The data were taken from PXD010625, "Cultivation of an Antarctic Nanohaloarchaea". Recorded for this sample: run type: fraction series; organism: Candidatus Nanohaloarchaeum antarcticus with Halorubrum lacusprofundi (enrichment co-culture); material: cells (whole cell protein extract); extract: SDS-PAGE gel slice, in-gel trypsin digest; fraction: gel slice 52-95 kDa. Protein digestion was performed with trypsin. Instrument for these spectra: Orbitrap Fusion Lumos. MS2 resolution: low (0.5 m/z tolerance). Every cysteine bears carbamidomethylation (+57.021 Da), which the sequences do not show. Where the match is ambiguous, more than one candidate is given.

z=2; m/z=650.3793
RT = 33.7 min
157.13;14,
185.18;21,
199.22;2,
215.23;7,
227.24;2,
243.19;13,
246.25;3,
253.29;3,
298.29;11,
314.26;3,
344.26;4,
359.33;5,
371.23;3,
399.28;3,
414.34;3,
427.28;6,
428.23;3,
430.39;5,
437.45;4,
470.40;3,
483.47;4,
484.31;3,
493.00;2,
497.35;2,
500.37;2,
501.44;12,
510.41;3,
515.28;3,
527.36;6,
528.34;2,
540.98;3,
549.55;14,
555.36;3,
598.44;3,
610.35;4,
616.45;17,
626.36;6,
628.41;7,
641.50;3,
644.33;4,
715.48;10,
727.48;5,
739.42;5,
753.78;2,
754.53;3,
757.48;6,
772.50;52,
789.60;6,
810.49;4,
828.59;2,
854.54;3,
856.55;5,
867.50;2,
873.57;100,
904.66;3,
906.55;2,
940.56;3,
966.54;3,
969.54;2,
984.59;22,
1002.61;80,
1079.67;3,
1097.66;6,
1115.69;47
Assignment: ALLETGVDAALVK - 99%
Modified residues: none | Molecular formula: C58H102N14O19 | Calculated mass: 1298.7446 Da | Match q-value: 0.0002 | Precursor neutral mass: 1298.744 Da | Order not shown by the fragments: A1-L2, V12-K13
Explained peaks: y9 at 873.57 | y10 at 1002.61 | y8 at 772.50 | y11 at 1115.69 | y10-H2O at 984.59 | b2 at 185.18 | y6 at 616.45 | y11-H2O²⁺ at 549.55 | a2 at 157.13 | y5 at 501.44 | b3 at 298.29 | y7 at 715.48 | y11-H2O at 1097.66 | b4 at 427.28 | y3 at 359.33 | y9-NH3 at 856.55 | y4 at 430.39 | y5-H2O at 483.47 | b5-H2O at 510.41 | a4 at 399.28 | y2 at 246.25 | y8-H2O at 754.53 | y6-H2O at 598.44 | a5 at 500.37